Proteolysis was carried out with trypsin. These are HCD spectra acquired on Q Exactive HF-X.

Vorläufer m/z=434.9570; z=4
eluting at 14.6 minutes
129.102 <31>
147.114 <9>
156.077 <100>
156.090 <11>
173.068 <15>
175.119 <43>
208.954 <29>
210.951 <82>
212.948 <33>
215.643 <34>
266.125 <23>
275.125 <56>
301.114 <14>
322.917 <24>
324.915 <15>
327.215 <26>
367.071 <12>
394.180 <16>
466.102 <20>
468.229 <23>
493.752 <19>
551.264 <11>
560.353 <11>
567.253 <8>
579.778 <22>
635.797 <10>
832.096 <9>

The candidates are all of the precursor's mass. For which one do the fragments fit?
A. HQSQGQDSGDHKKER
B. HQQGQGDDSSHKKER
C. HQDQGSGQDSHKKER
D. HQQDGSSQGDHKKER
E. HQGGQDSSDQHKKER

B.

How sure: secure
Assigned peaks: 175.119 [y1], 266.125 [b2], 301.114 [internal QGD], 394.180 [b3], 493.752 [y8^2+], 551.264 [y9^2+], 560.353 [y4], 579.778 [y10^2+]